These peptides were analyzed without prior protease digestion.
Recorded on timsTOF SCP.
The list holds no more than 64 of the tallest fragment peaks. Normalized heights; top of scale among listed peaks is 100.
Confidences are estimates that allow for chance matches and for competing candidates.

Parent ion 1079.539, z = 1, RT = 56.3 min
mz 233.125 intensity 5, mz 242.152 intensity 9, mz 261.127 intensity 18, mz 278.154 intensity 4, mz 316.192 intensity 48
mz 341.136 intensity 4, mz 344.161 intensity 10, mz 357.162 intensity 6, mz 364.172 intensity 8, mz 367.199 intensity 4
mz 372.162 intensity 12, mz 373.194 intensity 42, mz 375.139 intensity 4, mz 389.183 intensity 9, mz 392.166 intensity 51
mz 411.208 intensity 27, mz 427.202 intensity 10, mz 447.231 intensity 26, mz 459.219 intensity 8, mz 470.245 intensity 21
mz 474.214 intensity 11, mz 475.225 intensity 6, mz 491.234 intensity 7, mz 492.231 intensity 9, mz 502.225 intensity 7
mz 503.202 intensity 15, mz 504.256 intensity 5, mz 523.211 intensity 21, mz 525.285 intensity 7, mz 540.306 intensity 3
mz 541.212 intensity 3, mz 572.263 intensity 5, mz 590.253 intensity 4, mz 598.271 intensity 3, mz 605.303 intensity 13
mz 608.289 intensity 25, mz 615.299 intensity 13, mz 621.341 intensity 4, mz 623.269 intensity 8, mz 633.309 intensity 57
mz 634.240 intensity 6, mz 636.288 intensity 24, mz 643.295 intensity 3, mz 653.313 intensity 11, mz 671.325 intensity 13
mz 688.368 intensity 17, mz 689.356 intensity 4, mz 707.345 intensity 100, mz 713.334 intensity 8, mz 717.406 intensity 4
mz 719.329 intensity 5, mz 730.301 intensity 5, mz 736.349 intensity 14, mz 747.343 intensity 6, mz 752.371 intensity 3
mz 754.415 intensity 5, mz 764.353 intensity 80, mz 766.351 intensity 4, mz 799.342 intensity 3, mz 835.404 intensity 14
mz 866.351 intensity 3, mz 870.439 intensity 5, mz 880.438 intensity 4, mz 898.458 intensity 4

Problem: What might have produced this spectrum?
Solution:
1. MLQPYMPTV (prob. 99%)

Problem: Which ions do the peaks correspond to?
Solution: y3 (316.192), y4 (447.231), y6 (707.345), y7 (835.404), b3 (373.194), b4 (470.245), b5 (633.309), b6 (764.353), b5-H2O (615.299), a6 (736.349), int. LQ (242.152), int. PY (261.127), int. QPY (389.183), int. PYM (392.166)

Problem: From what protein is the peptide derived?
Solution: Methionine--tRNA ligase, cytoplasmic (MARS1, P56192), residues 755 to 763.

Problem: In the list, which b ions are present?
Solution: b3, b4, b5 and b6.

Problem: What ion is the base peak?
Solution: m/z 707.345 corresponds to y6, i.e. the last 6 residues (PYMPTV), charge 1+.